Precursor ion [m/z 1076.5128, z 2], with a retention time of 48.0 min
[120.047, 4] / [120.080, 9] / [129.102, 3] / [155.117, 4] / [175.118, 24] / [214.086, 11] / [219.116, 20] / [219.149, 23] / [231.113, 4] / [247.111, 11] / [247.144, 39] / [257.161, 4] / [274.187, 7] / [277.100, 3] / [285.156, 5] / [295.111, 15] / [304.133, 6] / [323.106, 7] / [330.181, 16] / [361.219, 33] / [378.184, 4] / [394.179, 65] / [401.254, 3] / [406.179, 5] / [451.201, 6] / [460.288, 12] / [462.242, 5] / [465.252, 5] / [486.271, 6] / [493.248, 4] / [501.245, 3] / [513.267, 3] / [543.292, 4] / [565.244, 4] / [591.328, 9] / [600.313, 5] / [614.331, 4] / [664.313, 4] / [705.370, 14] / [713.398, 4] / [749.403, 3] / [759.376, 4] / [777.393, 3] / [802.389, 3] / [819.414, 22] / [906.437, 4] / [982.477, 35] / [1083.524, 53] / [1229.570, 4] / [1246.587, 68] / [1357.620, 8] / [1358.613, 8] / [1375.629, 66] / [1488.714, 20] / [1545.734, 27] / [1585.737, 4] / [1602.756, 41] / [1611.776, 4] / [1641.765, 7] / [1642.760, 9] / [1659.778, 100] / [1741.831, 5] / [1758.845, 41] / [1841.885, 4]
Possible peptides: {"VFM[Oxidation]VGGGLEYTYNNMVSVR": "99%"}
PTMs: oxidation on M3
Chemical formula: C95H146N24O29S2
Calculated mass: 2151.0129 Da
Precursor mass error: -0.9 ppm
Bonds covered: 17 of 18
Fragment ions:
immonium F	120.080
y1	175.118
M[Oxidation]V-CO internal	219.116
a2	219.149
M[Oxidation]V internal	247.111
b2	247.144
y2-NH3	257.161
y2	274.187
GGGL internal	285.156
FM[Oxidation] internal	295.111
M[Oxidation]VG internal	304.133
b3-CH4SO	330.181
y3	361.219
b3	394.179
FM[Oxidation]VG internal	451.201
y4	460.288
a4	465.252
b5-CH4SO	486.271
b4	493.248
b6-CH4SO	543.292
y5	591.328
b7-CH4SO	600.313
b7	664.313
y6	705.370
b8-CH4SO	713.398
a8	749.403
b8	777.393
y7-NH3	802.389
y7	819.414
b9	906.437
y8	982.477
y9	1083.524
y10-NH3	1229.570
y10	1246.587
y11-H2O	1357.620
y11-NH3	1358.613
y11	1375.629
y12	1488.714
y13	1545.734
y14-NH3	1585.737
y14	1602.756
y15-H2O	1641.765
y15-NH3	1642.760
y15	1659.778
y16-NH3	1741.831
y16	1758.845
y17-CH4SO	1841.885

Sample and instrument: Source organism: Prevotella intermedia ATCC 25611 = DSM 20706. The sample: strain: ATCC 25611. Digested with trypsin. The mass spectrometer was Orbitrap Fusion Lumos.